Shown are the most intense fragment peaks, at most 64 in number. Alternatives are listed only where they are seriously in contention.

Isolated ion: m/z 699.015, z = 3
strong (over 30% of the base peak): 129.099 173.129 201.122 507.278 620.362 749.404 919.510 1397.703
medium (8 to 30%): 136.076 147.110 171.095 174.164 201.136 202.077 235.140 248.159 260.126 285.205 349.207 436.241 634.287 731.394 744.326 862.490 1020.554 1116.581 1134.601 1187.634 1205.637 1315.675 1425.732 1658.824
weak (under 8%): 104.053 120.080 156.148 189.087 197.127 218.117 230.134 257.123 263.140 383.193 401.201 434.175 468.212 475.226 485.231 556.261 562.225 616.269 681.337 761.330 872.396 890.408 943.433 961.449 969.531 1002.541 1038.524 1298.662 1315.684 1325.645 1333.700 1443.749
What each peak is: {"a2": 173.129, "y7": 749.404, "y9": 919.510, "b2": 201.122, "y5": 507.278, "y6": 620.362, "y11": 1134.601, "y10": 1020.554, "y11-H2O": 1116.581, "y4": 436.241, "y8": 862.490, "y12": 1205.637, "y12-H2O": 1187.634, "y1": 147.110, "b6": 634.287, "y2": 248.159, "y3": 349.207, "internal AST": 260.126, "b5-H2O": 485.231, "b9-H2O": 943.433, "b9": 961.449, "y13-H2O": 1315.684, "y14-H2O": 1443.749, "b8-H2O": 872.396, "y10-H2O": 1002.541, "internal QQ": 257.123, "y13": 1333.700, "imm M": 104.053, "b8": 890.408, "internal TGIE": 401.201, "internal TS": 189.087}
Candidate: SLTSNMQQANTGIEIASTTK - almost certain
Molecular formula: C85H147N25O34S
Explained intensity: 65%
Bond coverage: 15 of 19
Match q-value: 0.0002

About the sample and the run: Cleavage enzyme: trypsin.